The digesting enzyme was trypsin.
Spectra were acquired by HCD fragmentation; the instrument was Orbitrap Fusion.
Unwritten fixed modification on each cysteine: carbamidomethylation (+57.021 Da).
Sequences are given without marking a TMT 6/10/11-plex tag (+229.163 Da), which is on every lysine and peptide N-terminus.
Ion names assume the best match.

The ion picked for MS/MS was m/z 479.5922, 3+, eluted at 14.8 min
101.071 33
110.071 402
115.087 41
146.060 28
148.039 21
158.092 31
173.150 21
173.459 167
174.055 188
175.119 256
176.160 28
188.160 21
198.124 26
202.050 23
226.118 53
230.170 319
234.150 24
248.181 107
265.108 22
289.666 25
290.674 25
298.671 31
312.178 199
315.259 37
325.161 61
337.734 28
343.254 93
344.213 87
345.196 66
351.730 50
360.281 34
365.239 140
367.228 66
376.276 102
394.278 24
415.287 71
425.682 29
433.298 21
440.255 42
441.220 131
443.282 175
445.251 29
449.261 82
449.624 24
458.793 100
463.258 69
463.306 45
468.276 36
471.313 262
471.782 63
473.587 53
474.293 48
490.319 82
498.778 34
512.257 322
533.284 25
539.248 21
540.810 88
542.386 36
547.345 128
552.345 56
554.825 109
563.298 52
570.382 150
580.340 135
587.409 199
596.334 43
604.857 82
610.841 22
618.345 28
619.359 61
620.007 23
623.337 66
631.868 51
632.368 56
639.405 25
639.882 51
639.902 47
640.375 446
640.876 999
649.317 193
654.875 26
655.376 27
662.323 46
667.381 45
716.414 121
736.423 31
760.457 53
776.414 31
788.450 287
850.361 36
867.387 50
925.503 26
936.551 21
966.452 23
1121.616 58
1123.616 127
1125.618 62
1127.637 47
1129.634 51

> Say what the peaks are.
y1 (175.119) | y2 (312.178) | y3 (441.220) | y4 (512.257) | y5 (649.317) | y5++ (325.161) | y6 (867.387) | y7 (966.452) | b1 (343.254) | b2 (471.313) | b3 (570.382) | b4 (788.450) | b5 (925.503) | b5++ (463.258) | b6++ (498.778) | b7++ (563.298) | y1-NH3 (158.092) | y6-NH3 (850.361) | y6-NH3++ (425.682) | y8-NH3++ (539.248) | a1 (315.259) | a3 (542.386) | a4 (760.457) | precursor-H2O+++ (473.587) | immonium Q (101.071) | immonium H (110.071) | tag ion (230.170)

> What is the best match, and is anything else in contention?
IQVW[Dioxidation]HAEHR
Confidence: 90%

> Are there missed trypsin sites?
No.

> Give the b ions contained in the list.
b1, b2, b3, b4, b5, b6 and b7.